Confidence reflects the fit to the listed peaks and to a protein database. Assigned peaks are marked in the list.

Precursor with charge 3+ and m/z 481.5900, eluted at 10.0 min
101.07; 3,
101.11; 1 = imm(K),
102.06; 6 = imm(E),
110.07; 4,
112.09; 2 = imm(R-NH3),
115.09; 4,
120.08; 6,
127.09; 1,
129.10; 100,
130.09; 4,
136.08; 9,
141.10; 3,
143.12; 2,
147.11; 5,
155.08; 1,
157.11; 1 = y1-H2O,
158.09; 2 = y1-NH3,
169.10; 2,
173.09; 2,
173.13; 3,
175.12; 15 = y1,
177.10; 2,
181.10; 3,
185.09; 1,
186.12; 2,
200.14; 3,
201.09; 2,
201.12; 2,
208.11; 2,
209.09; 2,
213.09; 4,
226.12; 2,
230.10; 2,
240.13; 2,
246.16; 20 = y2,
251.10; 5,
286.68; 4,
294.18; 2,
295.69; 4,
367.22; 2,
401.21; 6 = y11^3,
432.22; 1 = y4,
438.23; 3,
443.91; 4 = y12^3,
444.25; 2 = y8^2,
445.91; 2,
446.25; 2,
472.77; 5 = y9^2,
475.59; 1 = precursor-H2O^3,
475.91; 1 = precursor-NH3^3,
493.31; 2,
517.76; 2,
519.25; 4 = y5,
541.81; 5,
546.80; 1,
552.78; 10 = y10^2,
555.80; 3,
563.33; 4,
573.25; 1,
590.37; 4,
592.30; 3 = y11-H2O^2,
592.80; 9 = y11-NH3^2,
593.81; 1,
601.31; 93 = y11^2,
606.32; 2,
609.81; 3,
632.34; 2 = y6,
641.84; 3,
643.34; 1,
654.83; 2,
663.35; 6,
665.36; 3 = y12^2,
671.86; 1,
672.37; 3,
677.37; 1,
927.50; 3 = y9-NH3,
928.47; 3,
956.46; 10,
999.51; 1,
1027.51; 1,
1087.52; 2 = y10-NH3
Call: (ac)-AKPC(cam)GVRLSGEAR
Confidence: 99%
Chemical formula: C59H103N21O19S; Precursor mass error: +1.5 ppm; Explained intensity: 43%; Bond coverage: 10 of 12; Taxon: Homo sapiens; Observed mass: 1441.748 Da; Order not shown by the fragments: V6-R7, G10-E11

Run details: Sample: Homo sapiens. Sample details: material: peripheral blood mononuclear cells; treatment: inflammatory stimulation plus dexamethasone; extract: cytoplasmic proteins. The proteins had been digested by trypsin. Precursors were fragmented using HCD.